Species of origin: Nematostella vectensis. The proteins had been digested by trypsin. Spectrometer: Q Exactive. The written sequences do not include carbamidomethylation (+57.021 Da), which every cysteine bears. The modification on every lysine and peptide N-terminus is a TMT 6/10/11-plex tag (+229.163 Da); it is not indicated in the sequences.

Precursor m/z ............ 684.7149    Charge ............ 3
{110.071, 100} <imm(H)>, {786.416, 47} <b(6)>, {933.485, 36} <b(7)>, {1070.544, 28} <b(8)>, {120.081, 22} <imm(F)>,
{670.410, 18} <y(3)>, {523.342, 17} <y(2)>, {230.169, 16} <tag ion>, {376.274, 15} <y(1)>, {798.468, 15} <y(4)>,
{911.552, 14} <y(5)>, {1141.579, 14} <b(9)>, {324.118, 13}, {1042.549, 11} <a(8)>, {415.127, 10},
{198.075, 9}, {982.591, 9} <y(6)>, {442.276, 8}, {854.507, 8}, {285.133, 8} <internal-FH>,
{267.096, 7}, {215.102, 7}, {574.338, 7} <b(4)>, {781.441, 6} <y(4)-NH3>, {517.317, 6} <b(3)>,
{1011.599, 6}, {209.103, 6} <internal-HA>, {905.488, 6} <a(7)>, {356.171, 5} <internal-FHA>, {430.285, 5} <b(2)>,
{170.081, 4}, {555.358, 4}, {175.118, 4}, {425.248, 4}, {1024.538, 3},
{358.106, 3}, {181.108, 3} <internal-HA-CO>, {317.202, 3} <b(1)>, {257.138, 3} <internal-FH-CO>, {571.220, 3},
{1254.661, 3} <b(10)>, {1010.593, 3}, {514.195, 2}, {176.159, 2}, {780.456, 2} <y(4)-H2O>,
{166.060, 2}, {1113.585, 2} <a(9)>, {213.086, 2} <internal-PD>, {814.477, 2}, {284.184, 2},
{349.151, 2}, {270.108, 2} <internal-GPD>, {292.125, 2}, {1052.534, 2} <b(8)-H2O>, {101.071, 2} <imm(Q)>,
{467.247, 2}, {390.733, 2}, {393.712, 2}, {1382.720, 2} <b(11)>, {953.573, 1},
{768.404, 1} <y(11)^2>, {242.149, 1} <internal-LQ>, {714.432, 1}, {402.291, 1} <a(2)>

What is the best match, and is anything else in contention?
1. SLSGPDFHALQFFK [0.99]

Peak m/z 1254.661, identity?
The ion observed at m/z 1254.661 is b(10). It represents the first 10 residues (SLSGPDFHAL), charge 1+.

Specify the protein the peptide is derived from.
Uncharacterized protein (NEMVEDRAFT_v1g110064, A7S9M0), residues 154 to 167.